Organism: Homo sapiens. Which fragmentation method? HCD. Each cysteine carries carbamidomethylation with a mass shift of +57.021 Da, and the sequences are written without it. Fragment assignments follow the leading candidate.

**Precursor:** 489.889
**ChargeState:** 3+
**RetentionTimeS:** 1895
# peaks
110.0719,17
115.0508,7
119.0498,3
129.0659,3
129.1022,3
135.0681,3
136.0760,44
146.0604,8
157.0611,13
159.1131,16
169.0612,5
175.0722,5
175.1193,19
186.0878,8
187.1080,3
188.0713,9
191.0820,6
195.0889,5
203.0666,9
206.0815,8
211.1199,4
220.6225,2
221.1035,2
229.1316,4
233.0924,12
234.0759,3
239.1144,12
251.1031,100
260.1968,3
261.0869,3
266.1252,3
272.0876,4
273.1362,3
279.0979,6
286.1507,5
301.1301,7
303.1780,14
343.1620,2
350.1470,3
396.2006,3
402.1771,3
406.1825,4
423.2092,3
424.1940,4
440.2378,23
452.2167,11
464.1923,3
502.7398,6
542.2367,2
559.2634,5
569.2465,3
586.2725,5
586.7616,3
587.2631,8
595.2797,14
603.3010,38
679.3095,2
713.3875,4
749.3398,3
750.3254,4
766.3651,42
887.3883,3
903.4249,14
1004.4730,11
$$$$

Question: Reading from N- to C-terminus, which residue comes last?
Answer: Arginine (R)

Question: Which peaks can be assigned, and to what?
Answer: [(110.0719, "immonium H"), (136.0760, "immonium Y"), (175.1193, "y1"), (186.0878, "int GQ"), (211.1199, "int TH-CO"), (220.6225, "y3++"), (221.1035, "int TH-H2O"), (239.1144, "int TH"), (251.1031, "a2"), (261.0869, "b2-H2O"), (266.1252, "int HQ"), (273.1362, "int HY-CO"), (279.0979, "b2"), (286.1507, "y2-NH3"), (301.1301, "int HY"), (303.1780, "y2"), (402.1771, "int THY"), (423.2092, "y3-NH3"), (424.1940, "int GQTH"), (440.2378, "y3"), (452.2167, "y6++"), (464.1923, "int HYY"), (502.7398, "y7++"), (586.2725, "y4-NH3"), (586.7616, "y9-NH3++"), (595.2797, "y9++"), (603.3010, "y4"), (749.3398, "y5-NH3"), (766.3651, "y5"), (903.4249, "y6"), (1004.4730, "y7")]

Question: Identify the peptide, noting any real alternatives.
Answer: {"DYGQTHYYHQR": "very likely, 90%"}